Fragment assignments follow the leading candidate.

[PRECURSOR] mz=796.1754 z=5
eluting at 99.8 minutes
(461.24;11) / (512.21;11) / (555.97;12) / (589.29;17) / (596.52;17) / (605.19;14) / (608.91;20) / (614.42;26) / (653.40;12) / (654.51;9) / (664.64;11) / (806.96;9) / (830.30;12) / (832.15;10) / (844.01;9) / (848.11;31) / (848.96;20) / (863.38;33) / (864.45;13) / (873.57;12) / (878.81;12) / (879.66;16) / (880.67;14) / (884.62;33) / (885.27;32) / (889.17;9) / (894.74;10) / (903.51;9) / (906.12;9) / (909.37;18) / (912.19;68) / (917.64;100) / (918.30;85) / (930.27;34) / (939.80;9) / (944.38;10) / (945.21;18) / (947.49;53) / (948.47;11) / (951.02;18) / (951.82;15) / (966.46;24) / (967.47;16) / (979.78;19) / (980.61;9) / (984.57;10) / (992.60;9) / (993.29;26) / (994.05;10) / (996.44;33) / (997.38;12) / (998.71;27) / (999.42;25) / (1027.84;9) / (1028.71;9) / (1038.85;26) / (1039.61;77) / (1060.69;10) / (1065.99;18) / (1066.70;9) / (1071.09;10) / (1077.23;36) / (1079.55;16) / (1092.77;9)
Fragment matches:
y23+++: 917.64
b26+++: 947.49
b29+++: 1077.23
y7: 863.38
y22+++: 884.62
b27+++: 996.44
b18++: 993.29
b12++: 614.42
y5: 589.29
y7 13C: 864.45
b6: 653.40
y4: 461.24
Leading candidate: THM(+15.99)GPLEDSGSVVYLRPETAQGHFVNFQNC(+57.02)QQASR
Conf.: fairly high
Mods: oxidation on M3 and carbamidomethylation on C30; Molecular formula: C169H258N52O56S2; Error: +0.6 ppm; Intensity explained: 29%; Protein match: Glycine--tRNA ligase (glyQS, Q6MNT9); Location: 134-168; Order not fixed by the main ion series: T1-L6, E7-V12, Y14-E18, T19-N26, Q32-R35

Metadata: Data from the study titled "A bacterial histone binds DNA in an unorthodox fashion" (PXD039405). The sample: organism: Bdellovibrio bacteriovorus; material: cells; extract: sucrose gradient top fraction (soluble cytosolic proteins); method: LTQ Orbitrap Velos, CID, 120 min stepped gradient. The protein sample was treated with trypsin for digestion. The peptide ions were fragmented by CID. MS2 resolution: low (0.5 m/z tolerance).